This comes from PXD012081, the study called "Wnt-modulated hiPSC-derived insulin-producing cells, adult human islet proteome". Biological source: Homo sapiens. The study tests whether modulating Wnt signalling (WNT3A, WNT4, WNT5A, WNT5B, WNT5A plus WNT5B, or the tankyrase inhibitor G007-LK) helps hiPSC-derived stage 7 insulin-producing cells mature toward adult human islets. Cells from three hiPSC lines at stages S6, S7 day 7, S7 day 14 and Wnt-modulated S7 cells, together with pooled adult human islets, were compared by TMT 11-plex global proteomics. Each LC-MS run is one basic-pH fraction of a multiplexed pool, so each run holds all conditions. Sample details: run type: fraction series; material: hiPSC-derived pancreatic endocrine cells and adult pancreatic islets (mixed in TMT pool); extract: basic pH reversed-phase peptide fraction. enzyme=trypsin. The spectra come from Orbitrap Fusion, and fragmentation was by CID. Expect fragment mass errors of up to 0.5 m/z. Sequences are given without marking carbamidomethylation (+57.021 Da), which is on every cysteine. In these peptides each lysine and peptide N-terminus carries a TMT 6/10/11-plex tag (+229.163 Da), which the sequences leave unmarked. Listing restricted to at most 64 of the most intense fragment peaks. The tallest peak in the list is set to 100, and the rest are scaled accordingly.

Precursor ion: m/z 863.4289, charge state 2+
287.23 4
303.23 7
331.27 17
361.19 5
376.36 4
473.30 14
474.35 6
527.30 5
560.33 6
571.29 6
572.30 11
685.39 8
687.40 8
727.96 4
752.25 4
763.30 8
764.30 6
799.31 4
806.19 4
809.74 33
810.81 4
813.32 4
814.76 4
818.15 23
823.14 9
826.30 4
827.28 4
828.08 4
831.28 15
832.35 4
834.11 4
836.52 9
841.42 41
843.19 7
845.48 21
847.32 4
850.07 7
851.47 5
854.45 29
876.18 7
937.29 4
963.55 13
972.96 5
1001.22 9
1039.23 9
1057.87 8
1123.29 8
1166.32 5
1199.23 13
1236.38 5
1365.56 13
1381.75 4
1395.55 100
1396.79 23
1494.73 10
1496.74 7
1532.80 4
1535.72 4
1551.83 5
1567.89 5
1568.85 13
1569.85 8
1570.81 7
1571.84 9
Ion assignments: a1 at 303.23, b1 at 331.27, y3 at 361.19, b3 at 527.30, b4 at 687.40, y6 at 763.30, precursor-H2O++ at 854.45, y7 at 876.18, b6 at 963.55, y8 at 1039.23, b7 at 1123.29, y9 at 1199.23, b8 at 1236.38, b9 at 1365.56, y11 at 1395.55, b10 at 1494.73, b11 at 1551.83
Likeliest peptide: TPVCYLCLEEGR
Confidence: confident, 99%
Lower-ranked matches: nothing close
PTMs: only the fixed ones | Elemental formula: C71[13C]4H121N18[15N]O23S2 | Calculated mass: 1724.8429 Da | Error: +0.2 ppm | Cleavages seen: 10 of 11 | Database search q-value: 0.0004 | Order not fixed by the main ion series: P2-V3